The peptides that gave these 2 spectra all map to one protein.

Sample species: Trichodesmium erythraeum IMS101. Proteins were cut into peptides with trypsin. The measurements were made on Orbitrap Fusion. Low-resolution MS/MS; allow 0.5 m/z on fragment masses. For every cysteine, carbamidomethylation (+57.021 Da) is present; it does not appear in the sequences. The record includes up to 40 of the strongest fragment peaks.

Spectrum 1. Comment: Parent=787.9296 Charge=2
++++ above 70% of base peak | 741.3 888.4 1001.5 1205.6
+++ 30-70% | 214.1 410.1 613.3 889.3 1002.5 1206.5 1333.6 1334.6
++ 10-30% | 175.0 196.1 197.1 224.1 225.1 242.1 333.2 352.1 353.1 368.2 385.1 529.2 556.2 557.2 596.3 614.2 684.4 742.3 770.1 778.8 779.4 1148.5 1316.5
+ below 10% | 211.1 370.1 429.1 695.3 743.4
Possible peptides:
#1 QLQGFLFGAPMPIR, 99%
Fragment assignments: y1+ 175.0, a2+ 214.1, b2-H2O+ 224.1, b2+ 242.1, b3-H2O+ 352.1, b3-NH3+ 353.1, y3-NH3+ 368.2, b3+ 370.1, y3+ 385.1, b4-NH3+ 410.1, b5-H2O+ 556.2, b5-NH3+ 557.2, y5-NH3+ 596.3, y5+ 613.3, y5+ isotope 614.2, y6+ 684.4, y7+ 741.3, y7+ isotope 742.3, parent-H2O++ 778.8, y8+ 888.4, y8+ isotope 889.3, y9+ 1001.5, y9+ isotope 1002.5, y10+ 1148.5, y11+ 1205.6, y11+ isotope 1206.5, y12-NH3+ 1316.5, y12+ 1333.6, y12+ isotope 1334.6

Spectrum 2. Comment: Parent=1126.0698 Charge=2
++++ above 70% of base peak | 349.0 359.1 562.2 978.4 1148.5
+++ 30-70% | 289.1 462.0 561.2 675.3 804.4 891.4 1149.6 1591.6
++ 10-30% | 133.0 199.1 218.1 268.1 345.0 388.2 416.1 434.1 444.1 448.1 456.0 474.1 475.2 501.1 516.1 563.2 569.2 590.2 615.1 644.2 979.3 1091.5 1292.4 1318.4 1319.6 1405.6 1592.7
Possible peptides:
#1 VVCMGLGESGIGISSEISSVAAK, 99%
Fragment assignments: b2+ 199.1, y2+ 218.1, y3+ 289.1, b3+ 359.1, y4+ 388.2, a4+ 462.0, y5+ 475.2, y6+ 562.2, y6+ isotope 563.2, y7+ 675.3, y8+ 804.4, y9+ 891.4, y10+ 978.4, y10+ isotope 979.3, y11+ 1091.5, y12+ 1148.5, y12+ isotope 1149.6, y15+ 1405.6, y17+ 1591.6, y17+ isotope 1592.7

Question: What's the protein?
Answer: 4-hydroxybenzoate brominase (decarboxylating) (Tery_3826, Q10Y04).

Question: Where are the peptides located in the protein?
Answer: VVCMGLGESGIGISSEISSVAAK (171-193), QLQGFLFGAPMPIR (473-486).

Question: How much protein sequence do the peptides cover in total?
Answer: They cover 6% of the protein, 37 of its 638 residues.